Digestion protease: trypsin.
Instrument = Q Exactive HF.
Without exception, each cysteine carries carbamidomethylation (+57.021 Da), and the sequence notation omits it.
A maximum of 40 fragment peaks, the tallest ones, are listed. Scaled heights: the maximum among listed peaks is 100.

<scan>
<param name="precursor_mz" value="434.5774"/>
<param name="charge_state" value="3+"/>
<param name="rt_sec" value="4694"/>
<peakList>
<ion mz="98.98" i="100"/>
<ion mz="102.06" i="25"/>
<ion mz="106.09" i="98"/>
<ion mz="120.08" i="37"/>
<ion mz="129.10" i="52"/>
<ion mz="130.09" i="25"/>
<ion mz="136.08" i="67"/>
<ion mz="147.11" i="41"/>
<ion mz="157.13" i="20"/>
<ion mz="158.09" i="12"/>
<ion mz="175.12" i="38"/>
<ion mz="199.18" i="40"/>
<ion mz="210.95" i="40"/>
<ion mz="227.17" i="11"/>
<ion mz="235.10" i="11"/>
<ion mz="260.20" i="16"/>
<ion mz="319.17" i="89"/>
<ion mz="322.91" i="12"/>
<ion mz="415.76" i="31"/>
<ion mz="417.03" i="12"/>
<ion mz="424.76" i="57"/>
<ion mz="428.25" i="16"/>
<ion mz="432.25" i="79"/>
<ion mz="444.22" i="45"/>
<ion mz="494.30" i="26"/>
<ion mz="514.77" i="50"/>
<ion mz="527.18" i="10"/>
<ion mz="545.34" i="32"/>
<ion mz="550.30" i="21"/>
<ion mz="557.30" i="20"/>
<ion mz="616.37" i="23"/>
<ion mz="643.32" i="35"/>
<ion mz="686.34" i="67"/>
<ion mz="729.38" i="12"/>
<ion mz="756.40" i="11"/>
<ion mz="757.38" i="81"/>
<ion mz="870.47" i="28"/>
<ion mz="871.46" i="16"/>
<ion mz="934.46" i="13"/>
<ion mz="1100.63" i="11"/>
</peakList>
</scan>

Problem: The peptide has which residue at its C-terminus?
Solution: R (arginine).

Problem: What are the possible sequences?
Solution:
1. ARTDIEALLGSR | 99%

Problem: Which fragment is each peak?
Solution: [(102.06, "immonium E"), (158.09, "y_1-NH3"), (175.12, "y_1"), (319.17, "y_3"), (432.25, "y_4"), (444.22, "b_4"), (545.34, "y_5"), (557.30, "b_5"), (616.37, "y_6"), (686.34, "b_6"), (729.38, "a_7"), (757.38, "b_7"), (870.47, "b_8")]